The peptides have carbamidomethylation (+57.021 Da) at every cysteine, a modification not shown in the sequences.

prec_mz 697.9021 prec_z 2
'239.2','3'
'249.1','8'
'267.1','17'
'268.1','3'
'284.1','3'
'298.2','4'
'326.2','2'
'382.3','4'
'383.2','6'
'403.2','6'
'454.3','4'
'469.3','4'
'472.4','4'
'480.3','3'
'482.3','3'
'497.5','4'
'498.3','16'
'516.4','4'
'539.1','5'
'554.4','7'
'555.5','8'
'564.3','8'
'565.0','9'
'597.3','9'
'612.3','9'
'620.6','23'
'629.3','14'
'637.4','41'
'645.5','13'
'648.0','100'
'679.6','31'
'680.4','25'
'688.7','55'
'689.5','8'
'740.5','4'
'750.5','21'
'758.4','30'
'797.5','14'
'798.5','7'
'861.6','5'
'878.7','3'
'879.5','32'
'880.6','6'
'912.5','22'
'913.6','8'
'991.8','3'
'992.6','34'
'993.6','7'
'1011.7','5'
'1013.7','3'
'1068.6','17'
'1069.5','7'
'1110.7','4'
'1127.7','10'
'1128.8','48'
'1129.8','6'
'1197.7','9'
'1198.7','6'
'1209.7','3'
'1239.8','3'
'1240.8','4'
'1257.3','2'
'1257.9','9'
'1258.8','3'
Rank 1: HEK(+8.01)LELPASNIK(+8.01)
Confidence: 99%
Theoretical neutral mass: 1393.7900 Da; Mass error: -0.3 ppm; Share of listed intensity explained: 52%; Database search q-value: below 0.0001; Precursor neutral mass: 1393.790 Da; Order not shown by the fragments: P7-A8, I11-K12
Matched peaks: 239.2 (a2), 249.1 (b2-H2O), 267.1 (b2), 382.3 (y3), 403.2 (b3), 469.3 (y4), 498.3 (b4-H2O), 516.4 (b4), 565.0 (y10++), 629.3 (y11++), 637.4 (y6), 645.5 (b5), 688.7 (precursor-H2O++), 740.5 (b6-H2O), 750.5 (y7), 758.4 (b6), 861.6 (y8-H2O), 879.5 (y8), 880.6 (y8 isotope), 992.6 (y9), 993.6 (y9 isotope), 1013.7 (b9), 1127.7 (b10), 1128.8 (y10), 1129.8 (y10 isotope), 1239.8 (y11-H2O), 1257.9 (y11), 1258.8 (y11 isotope)

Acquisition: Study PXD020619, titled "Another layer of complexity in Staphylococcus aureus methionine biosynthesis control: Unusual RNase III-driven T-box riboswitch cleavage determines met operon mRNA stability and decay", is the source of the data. The sample was prepared from Staphylococcus aureus subsp. aureus str. Newman. Experimental condition: strain: Newman; material: cells; medium: chemically defined medium without methionine; treatment: methionine addition after methionine deprivation; dose: 10 mM methionine. Enzymatic digestion was performed using trypsin. Expect fragment mass errors of up to 0.5 m/z.